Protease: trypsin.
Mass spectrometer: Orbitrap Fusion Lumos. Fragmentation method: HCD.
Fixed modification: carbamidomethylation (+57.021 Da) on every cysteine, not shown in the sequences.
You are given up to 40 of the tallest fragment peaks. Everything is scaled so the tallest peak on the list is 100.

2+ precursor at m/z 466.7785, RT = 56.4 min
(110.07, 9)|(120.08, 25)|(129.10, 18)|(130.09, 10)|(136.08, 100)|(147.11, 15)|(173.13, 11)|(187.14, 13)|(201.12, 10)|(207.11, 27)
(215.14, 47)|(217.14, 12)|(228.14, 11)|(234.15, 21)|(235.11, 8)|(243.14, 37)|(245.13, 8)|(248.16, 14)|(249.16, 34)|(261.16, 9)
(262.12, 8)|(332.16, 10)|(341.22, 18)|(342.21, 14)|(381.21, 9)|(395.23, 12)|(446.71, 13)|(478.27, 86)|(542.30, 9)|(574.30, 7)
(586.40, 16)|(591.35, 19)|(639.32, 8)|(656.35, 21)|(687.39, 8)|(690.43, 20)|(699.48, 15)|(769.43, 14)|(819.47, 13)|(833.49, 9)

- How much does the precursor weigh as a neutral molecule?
  931.542 Da = 2 × (m/z − 1.00728).

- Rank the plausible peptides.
  LEVLPFSK [confident]

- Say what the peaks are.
  147.11 -> y1, 234.15 -> y2, 381.21 -> y3, 478.27 -> y4, 591.35 -> y5, 690.43 -> y6, 819.47 -> y7, 243.14 -> b2, 342.21 -> b3, 129.10 -> y1-H2O, 130.09 -> y1-NH3, 215.14 -> a2, 207.11 -> int. FS-CO, 217.14 -> int. PF-CO, 235.11 -> int. FS, 245.13 -> int. PF, 332.16 -> int. PFS, 120.08 -> imm(F)

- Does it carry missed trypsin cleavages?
  No site was missed.

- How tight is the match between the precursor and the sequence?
  The calculated m/z comes out at 466.7762, for an error of +4.9 ppm.